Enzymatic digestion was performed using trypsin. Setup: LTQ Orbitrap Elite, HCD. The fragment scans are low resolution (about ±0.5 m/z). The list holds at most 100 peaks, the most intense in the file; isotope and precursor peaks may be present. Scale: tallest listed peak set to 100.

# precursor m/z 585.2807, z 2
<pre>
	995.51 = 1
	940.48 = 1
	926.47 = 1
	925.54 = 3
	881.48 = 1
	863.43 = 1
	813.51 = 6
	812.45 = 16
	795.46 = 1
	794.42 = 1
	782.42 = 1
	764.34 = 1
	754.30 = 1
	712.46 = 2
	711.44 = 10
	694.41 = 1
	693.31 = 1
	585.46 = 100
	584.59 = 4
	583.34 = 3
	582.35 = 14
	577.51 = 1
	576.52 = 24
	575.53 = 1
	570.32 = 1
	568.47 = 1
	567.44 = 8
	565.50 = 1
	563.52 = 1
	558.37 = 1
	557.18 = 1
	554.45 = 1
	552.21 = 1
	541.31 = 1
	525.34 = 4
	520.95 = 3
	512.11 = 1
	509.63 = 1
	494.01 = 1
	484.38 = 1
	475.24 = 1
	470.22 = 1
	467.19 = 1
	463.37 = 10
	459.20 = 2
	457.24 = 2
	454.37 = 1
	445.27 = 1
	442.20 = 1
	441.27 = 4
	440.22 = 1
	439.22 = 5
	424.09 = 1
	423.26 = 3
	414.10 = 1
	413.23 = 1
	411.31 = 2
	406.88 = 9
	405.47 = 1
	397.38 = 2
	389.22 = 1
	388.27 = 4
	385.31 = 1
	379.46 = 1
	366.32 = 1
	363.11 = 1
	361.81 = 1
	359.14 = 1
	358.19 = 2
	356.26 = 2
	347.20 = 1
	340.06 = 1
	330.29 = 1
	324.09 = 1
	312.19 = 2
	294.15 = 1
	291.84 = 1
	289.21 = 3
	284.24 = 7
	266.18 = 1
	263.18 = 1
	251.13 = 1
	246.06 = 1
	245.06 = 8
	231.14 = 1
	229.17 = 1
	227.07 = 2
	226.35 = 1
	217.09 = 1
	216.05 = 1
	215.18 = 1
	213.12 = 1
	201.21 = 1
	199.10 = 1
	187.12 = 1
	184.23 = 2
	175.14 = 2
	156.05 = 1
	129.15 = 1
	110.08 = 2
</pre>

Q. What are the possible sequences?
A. EDITEGHVNR
P(correct): 99%
Other possibilities: nothing close

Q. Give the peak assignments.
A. 110.08 imm. H | 175.14 y1 | 217.09 a2 | 227.07 b2-18 | 245.06 b2 | 289.21 y2 | 330.29 a3 | 358.19 b3 | 359.14 b3 13C | 388.27 y3 | 389.22 y3 13C | 406.88 y7^2+ | 441.27 b4-18 | 442.20 b4-18 13C | 459.20 b4 | 463.37 y8^2+ | 520.95 y9^2+ | 525.34 y4 | 570.32 b5-18 | 576.52 parent-18^2+ | 582.35 y5 | 583.34 y5 13C | 694.41 y6-17 | 711.44 y6 | 712.46 y6 13C | 764.34 b7-18 | 782.42 b7 | 794.42 y7-18 | 812.45 y7 | 813.51 y7 13C | 863.43 b8-18 | 881.48 b8 | 925.54 y8 | 926.47 y8 13C | 995.51 b9

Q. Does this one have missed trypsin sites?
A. The peptide contains none.

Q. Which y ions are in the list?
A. y1, y2, y3, y4, y5, y6, y7, y8 and y9.